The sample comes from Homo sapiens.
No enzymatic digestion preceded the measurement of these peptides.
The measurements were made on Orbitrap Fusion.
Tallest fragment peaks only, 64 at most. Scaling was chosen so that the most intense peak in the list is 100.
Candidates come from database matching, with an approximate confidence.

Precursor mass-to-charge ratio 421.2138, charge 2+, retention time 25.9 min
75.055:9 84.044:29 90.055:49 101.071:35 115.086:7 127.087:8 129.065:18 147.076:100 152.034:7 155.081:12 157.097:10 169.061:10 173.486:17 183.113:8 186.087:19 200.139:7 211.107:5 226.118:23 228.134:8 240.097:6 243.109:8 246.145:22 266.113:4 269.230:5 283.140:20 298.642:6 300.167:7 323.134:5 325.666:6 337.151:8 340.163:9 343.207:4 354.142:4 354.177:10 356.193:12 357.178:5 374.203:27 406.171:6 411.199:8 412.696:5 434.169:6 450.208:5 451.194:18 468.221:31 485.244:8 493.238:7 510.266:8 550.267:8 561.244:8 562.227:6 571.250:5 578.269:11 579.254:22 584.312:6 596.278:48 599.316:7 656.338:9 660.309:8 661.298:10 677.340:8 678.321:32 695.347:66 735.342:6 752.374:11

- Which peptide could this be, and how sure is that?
  GQGPQQVGA
Estimated confidence: almost certain, 98%

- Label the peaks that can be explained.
  m/z 90.06: y1
m/z 147.08: y2
m/z 246.15: y3
m/z 374.20: y4
m/z 599.32: y6
m/z 656.34: y7
m/z 186.09: b2
m/z 243.11: b3
m/z 340.16: b4
m/z 468.22: b5
m/z 596.28: b6
m/z 695.35: b7
m/z 752.37: b8
m/z 129.07: y2-H2O
m/z 228.13: y3-H2O
m/z 356.19: y4-H2O
m/z 357.18: y4-NH3
m/z 169.06: b2-NH3
m/z 323.13: b4-NH3
m/z 450.21: b5-H2O
m/z 451.19: b5-NH3
m/z 578.27: b6-H2O
m/z 579.25: b6-NH3
m/z 677.34: b7-H2O
m/z 678.32: b7-NH3
m/z 735.34: b8-NH3
m/z 412.70: parent-NH3²⁺
m/z 127.09: GP-CO internal
m/z 155.08: GP internal
m/z 157.10: VG internal
m/z 226.12: PQ internal
m/z 283.14: QGP internal
m/z 354.18: PQQ internal
m/z 411.20: QGPQ internal
m/z 510.27: PQQVG internal
m/z 84.04: immonium Q-NH3
m/z 101.07: immonium Q

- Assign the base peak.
  The m/z 147.076 peak is y2, meaning the last 2 residues (GA), charge 1+.

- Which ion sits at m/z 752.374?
  m/z 752.374 corresponds to b8, i.e. the first 8 residues (GQGPQQVG), charge 1+.